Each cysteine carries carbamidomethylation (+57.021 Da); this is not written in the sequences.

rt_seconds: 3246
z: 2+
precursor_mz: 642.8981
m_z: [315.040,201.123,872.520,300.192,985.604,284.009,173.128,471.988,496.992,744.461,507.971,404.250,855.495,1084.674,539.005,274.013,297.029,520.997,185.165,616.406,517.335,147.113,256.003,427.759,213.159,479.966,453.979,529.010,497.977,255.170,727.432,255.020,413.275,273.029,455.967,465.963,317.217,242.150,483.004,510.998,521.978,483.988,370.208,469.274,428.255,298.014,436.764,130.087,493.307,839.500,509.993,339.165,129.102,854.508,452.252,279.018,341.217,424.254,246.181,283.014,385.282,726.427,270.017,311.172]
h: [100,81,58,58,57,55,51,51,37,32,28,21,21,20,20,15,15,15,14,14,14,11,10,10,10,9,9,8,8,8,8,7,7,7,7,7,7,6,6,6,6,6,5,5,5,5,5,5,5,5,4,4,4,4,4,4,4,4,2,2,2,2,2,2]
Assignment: SLVIQQVLSAVK (prob. 0.99)
Precursor error: +0.3 ppm
Intensity explained: 53%
Organism: Homo sapiens
Peak identities: 201.123 -> b2; 872.520 -> y8; 300.192 -> b3; 985.604 -> y9; 173.128 -> a2; 744.461 -> y7; 404.250 -> y4; 855.495 -> y8-NH3; 1084.674 -> y10; 185.165 -> int. LV-CO; 616.406 -> y6; 517.335 -> y5; 147.113 -> y1; 427.759 -> y8-H2O(2+); 213.159 -> int. LV; 727.432 -> y7-NH3; 413.275 -> b4; 317.217 -> y3; 242.150 -> int. IQ; 370.208 -> int. IQQ; 469.274 -> int. VIQQ; 436.764 -> y8(2+); 130.087 -> y1-NH3; 493.307 -> y9(2+); 129.102 -> y1-H2O; 854.508 -> y8-H2O; 341.217 -> int. VIQ; 246.181 -> y2; 385.282 -> a4

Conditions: The origin of the sample is Homo sapiens. MS/MS fragmentation: HCD.